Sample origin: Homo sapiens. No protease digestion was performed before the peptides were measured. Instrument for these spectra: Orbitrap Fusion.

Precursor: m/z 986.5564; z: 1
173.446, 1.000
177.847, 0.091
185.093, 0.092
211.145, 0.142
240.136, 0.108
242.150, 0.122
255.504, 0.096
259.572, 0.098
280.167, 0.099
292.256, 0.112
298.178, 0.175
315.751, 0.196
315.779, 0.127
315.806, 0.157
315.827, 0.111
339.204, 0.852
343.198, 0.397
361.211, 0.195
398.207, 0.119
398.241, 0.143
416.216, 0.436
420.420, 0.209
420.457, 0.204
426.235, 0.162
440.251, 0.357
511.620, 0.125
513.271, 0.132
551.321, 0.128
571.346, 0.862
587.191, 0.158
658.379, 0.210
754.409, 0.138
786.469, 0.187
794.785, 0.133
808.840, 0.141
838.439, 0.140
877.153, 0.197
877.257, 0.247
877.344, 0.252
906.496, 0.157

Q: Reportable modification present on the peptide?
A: None to report.

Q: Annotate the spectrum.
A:
mz,ion
571.346,y5
339.204,int. PLQ
416.216,b4
343.198,y3-18
440.251,int. PLQT
658.379,y6
361.211,y3
786.469,y7
298.178,int. SPL
426.235,int. SPLQ
838.439,b8-17
754.409,b7
513.271,b5
398.207,b4-18
280.167,int. SPL-18

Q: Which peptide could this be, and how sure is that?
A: AEKSPLQTI - 0.99